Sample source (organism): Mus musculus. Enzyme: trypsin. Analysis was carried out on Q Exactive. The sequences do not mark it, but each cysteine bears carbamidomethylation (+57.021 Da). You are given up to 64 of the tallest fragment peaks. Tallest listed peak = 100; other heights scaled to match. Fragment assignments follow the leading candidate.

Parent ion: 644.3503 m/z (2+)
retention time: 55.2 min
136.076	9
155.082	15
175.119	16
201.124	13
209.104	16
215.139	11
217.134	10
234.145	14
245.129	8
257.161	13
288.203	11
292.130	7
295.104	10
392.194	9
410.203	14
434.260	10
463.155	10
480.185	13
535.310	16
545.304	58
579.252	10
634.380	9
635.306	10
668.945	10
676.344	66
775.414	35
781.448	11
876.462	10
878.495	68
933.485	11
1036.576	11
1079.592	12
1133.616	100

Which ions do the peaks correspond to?
234.145 y2 +SK
434.260 y4 +SI
535.310 y5 +T
634.380 y6 +V
781.448 y7 +F
878.495 y8 +P
1036.576 y10 +GT
1133.616 y11 +P
155.082 b2 +GP
410.203 b5 +PGT
392.194 b5-H2O
201.124 VT internal
217.134 PF-CO internal
245.129 PF internal

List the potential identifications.
GPPGTPFVTSISK
Confidence: 99%

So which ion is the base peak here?
m/z: 1133.616 | Ion: y11 | Description: the last 11 residues (PGTPFVTSISK), charge 1+

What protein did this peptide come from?
Titin (Ttn, A2ASS6), residues 26295 to 26307.

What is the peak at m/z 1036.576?
The signal at m/z 1036.576 is annotated y10: the last 10 residues (GTPFVTSISK), charge 1+.